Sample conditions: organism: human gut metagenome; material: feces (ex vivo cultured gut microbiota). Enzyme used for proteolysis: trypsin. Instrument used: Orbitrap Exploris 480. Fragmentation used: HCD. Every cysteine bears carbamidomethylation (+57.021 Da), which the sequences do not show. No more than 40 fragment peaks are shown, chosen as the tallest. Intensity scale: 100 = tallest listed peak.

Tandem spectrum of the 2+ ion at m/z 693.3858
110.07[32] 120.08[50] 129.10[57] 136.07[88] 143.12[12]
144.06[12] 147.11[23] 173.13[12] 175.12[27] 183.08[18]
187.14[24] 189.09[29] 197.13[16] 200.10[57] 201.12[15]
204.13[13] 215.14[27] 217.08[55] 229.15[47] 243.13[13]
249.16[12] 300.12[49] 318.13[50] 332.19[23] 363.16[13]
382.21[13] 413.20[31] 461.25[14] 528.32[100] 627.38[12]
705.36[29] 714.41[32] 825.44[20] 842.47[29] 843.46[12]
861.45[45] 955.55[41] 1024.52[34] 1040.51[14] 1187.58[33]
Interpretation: SETILQSVPVGQK, high, 99%
Elemental formula: C60H104N16O21 | Calculated mass: 1384.7562 Da | Share of listed intensity explained: 51% | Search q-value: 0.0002 | Precursor neutral mass: 1384.757 Da
Peak identities:
* 528.32 = y5
* 129.10 = y1-H2O
* 217.08 = b2
* 318.13 = b3
* 300.12 = b3-H2O
* 955.55 = y9
* 714.41 = y7
* 413.20 = b4-H2O
* 842.47 = y8
* 189.09 = a2
* 215.14 = internal TI
* 187.14 = internal TI-CO
* 147.11 = y1
* 332.19 = y3
* 825.44 = y8-NH3
* 197.13 = internal VP
* 382.21 = internal PVGQ
* 627.38 = y6